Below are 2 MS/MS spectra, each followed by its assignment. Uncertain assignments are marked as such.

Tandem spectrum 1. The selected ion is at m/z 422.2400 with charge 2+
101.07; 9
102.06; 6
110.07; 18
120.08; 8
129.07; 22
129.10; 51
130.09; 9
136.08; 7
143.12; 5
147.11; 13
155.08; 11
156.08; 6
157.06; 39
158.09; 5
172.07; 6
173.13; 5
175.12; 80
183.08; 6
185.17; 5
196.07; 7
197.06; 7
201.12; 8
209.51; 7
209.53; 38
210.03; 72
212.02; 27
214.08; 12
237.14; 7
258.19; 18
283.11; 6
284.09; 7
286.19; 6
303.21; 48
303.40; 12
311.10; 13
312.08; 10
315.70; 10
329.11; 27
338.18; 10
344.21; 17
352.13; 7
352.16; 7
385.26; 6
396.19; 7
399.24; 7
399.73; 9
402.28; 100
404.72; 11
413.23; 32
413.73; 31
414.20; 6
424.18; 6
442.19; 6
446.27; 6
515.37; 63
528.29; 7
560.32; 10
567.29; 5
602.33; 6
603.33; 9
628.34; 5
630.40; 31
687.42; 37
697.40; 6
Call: (fo)-QGDIVKR
Confidence: more likely than not, 75%
Annotated peaks:
  101.07 immonium Q
  129.07 a1
  157.06 b1
  158.09 y1-NH3
  175.12 y1
  196.07 b2-H2O
  197.06 b2-NH3
  214.08 b2
  258.19 y4(2+)
  286.19 y2-NH3
  303.21 y2
  311.10 b3-H2O
  312.08 b3-NH3
  315.70 y5(2+)
  329.11 b3
  344.21 y6(2+)
  385.26 y3-NH3
  402.28 y3
  413.23 prec-H2O(2+)
  413.73 prec-NH3(2+)
  414.20 a4
  424.18 b4-H2O
  442.19 b4
  515.37 y4
  630.40 y5
  687.42 y6

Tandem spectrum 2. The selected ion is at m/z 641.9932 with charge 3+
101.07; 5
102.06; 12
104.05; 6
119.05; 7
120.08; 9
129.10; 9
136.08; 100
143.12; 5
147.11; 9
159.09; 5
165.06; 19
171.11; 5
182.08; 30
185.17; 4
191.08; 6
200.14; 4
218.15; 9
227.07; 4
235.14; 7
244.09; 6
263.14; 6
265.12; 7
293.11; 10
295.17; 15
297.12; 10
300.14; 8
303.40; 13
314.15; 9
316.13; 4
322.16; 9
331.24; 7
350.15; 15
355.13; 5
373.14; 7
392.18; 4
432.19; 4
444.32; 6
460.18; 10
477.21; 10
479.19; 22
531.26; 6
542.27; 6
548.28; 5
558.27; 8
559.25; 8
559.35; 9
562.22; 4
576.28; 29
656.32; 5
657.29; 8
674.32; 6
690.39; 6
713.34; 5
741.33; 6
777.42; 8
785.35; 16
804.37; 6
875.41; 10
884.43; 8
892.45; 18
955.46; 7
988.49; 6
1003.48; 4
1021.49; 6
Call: QGQYVPMAIEDQVAVIY
Confidence: almost certain, 99%
Calculated monoisotopic mass: 1922.9448 Da; Mass error: +6.7 ppm; Peptide ends: one end was not made by the enzyme; Order not fixed by the main ion series: Q1-Q3, P6-M7, E10-V15
Annotated peaks:
  101.07 a1
  102.06 immonium E
  104.05 immonium M
  136.08 immonium Y
  143.12 int VA-CO
  171.11 int VA
  182.08 y1
  235.14 int YV-CO
  244.09 int DQ
  263.14 int YV
  295.17 y2
  297.12 b3-NH3
  300.14 int PMA
  314.15 b3
  355.13 int EDQ-H2O
  373.14 int EDQ
  460.18 b4-NH3
  477.21 b4
  542.27 int PMAIE
  548.28 a5
  558.27 b5-H2O
  559.25 b5-NH3
  576.28 b5
  657.29 int PMAIED
  804.37 b7
  875.41 b8
  988.49 b9

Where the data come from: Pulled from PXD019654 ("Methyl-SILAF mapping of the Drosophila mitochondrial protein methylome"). The specimen is from Drosophila melanogaster. Protein digestion was performed with trypsin. How were the ions fragmented? By HCD.